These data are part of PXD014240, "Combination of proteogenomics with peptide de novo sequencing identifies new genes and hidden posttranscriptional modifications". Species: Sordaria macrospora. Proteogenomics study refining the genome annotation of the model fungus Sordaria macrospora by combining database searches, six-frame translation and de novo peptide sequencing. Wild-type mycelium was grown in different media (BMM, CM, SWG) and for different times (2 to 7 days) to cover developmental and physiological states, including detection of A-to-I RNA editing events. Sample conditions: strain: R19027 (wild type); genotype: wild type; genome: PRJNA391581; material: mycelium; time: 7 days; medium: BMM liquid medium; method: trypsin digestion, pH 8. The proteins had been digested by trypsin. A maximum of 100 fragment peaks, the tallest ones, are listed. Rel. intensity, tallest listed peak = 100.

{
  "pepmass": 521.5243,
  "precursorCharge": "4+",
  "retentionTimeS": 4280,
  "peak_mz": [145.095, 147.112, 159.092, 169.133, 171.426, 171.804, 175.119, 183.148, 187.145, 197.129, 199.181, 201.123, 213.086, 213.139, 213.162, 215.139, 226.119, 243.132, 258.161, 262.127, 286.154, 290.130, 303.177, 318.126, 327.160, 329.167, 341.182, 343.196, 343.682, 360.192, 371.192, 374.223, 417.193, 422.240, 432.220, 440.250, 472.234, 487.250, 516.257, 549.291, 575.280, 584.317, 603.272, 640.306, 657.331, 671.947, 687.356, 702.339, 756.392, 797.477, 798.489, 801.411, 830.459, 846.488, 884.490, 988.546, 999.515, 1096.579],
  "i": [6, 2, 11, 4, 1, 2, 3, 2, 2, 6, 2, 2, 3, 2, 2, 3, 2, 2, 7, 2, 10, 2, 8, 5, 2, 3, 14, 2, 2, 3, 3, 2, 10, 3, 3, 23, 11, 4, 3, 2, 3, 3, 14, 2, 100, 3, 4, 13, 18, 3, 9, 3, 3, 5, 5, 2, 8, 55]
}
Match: WVWMVITAPDKVPQEGAR (prob. 0.99)
Monoisotopic mass: 2082.0721 Da | Precursor error: -1.9 ppm | Share of listed intensity explained: 81% | Bond coverage: 13 of 17 | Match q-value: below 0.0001 | From protein: Multicopper oxidase (SMACR_03042, A0A8S8ZTW7) | Residues: 579-596 | Measured neutral mass: 2082.068 Da | Order not shown by the fragments: W1-V2, I6-T7, P13-Q14, G16-A17
Ion assignments: 159.092 imm. W | 169.133 internal-VP-28 | 175.119 y1 | 187.145 internal-IT-28 | 197.129 internal-VP | 213.086 internal-PD | 215.139 internal-IT | 226.119 internal-PQ | 258.161 a2 | 286.154 b2 | 290.130 internal-WM-28 | 303.177 y3 | 318.126 internal-WM | 329.167 y6(2+) | 341.182 internal-PDK | 343.196 internal-DKV | 417.193 internal-VWM | 432.220 y4 | 440.250 internal-PDKV | 472.234 b3 | 575.280 a4 | 584.317 y11(2+) | 603.272 b4 | 640.306 y6-17 | 657.331 y6 | 702.339 b5 | 756.392 y7 | 884.490 y8 | 999.515 y9 | 1096.579 y10